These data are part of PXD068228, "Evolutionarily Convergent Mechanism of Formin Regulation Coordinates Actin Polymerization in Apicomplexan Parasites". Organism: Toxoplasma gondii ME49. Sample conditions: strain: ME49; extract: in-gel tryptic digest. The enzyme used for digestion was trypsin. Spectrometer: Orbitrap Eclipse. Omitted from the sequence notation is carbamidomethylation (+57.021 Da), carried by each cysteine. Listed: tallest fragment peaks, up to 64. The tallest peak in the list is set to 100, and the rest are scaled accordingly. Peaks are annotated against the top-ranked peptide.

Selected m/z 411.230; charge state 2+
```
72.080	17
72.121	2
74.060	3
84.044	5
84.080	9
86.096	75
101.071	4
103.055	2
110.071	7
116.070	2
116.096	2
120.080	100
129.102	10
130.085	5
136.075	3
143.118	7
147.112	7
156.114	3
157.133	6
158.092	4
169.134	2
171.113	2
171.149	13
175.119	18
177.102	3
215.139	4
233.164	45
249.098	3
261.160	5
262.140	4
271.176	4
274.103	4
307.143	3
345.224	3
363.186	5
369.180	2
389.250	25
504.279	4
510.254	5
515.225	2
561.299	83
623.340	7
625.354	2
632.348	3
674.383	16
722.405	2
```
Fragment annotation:
* 74.060 = immonium T
* 86.096 = immonium L/I
* 120.080 = immonium F
* 143.118 = int. IG-CO
* 158.092 = y_1-NH3
* 171.113 = int. IG
* 175.119 = y_1
* 215.139 = int. TL
* 233.164 = a_2
* 261.160 = b_2
* 271.176 = y_2-NH3
* 274.103 = int. GDT
* 389.250 = y_3
* 504.279 = y_4
* 561.299 = y_5
* 674.383 = y_6
Suggested sequence: FIGDTLR, probability 80% or FLKDGNK, probability 10%
Neutral mass: 820.445 Da
Probable co-eluting peptide: VVLFTDK, 2+, precursor 411.24. Ions: y_1 147.112, y_2 262.140, y_3 363.186, y_4 510.254, y_5 623.340, y_6 722.405